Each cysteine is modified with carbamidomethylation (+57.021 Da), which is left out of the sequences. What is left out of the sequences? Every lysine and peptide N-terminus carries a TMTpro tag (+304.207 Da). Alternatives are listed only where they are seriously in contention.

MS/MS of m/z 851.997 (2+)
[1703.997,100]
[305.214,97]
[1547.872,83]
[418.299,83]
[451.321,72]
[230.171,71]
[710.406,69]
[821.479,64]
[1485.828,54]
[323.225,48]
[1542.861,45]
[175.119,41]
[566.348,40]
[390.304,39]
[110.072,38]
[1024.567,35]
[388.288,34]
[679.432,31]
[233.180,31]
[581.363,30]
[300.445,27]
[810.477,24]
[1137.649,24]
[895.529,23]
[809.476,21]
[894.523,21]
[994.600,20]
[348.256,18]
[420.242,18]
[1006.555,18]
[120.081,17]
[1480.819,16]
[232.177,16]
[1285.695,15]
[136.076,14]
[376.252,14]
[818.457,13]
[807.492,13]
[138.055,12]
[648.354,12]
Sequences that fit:
1. LYEVSQLKD 0.99
Mods: only the fixed ones | Calculated mass: 1701.9798 Da | Share of listed intensity explained: 39% | From protein: Cytosolic non-specific dipeptidase (CNDP2, Q96KP4) | Location: 467-475 | Taxon: Homo sapiens | Observed mass: 1701.979 Da | Specificity: one end was not made by the enzyme
Annotation: y2 +KD = 566.348 | y3 +L = 679.432 | y4 +Q = 807.492 | y5 +S = 894.523 | y8 +YEV = 1285.695 | b1 +L = 418.299 | b2 +Y = 581.363 | b3 +E = 710.406 | b4 +V = 809.476 | b6 +SQ = 1024.567 | b7 +L = 1137.649 | b6-H2O = 1006.555 | a1 = 390.304 | Imm-Y = 136.076 | tag ion = 305.214 | y5 isotope = 895.529

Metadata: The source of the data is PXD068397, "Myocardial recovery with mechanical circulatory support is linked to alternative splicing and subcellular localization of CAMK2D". The sample under study is from Homo sapiens. Protease: trypsin. Instrument for these spectra: Q Exactive HF-X. These are deconvoluted peaks, so an ion of higher charge, the precursor included, can appear at its 1+ m/z.